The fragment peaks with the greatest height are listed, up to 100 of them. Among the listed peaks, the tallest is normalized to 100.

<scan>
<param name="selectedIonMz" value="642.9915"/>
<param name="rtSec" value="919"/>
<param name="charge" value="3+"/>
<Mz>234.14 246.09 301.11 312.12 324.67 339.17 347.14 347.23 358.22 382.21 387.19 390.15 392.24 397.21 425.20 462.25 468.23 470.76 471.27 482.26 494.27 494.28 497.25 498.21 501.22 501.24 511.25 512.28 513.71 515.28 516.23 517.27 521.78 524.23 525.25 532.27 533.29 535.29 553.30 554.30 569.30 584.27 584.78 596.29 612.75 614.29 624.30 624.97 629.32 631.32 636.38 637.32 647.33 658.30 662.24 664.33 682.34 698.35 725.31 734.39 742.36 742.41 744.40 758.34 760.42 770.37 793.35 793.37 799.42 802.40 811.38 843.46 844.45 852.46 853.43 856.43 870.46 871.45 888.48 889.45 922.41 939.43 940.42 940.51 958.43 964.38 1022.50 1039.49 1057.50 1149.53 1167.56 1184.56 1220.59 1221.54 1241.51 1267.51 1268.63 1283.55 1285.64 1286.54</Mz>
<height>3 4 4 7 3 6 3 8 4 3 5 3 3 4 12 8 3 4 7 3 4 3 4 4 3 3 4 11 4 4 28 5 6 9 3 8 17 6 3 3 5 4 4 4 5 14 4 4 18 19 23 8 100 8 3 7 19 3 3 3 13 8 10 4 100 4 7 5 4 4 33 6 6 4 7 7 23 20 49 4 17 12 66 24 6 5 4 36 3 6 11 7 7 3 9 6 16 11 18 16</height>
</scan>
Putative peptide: (pyro)-EAELKEEEVQLNADLSK, 0.65
Neutral mass: 1925.953 Da
Fragment matches: 234.14 y2+; 301.11 NAD internal; 312.12 b3+; 347.23 y3+; 387.19 KEE internal; 425.20 b4+; 462.25 y4+; 494.28 y9++; 511.25 b9-H2O++; 515.28 y5-H2O+; 516.23 KEEE internal; 533.29 y5+; 535.29 b5-H2O+; 553.30 b5+; 584.27 b10++; 629.32 y6-H2O+; 637.32 precursor-NH3+++; 647.33 y6+; 664.33 b6-H2O+; 682.34 b6+; 742.41 y7-H2O+; 760.42 y7+; 793.37 b7-H2O+; 799.42 y14-H2O++; 811.38 b7+; 870.46 y8-H2O+; 871.45 y8-NH3+; 888.48 y8+; 922.41 b8-H2O+; 940.42 b8+; 1039.49 b9+; 1149.53 b10-H2O+; 1167.56 b10+

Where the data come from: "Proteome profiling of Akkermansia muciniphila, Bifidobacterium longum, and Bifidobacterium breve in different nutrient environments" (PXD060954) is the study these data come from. Sample origin: Akkermansia muciniphila ATCC BAA-835. Sample conditions: strain: ATCC BAA-835; treatment: monoculture; medium: BHI base medium; material: cell pellet; time: 24 h. Proteolysis was carried out with trypsin. MS/MS acquired on timsTOF Pro.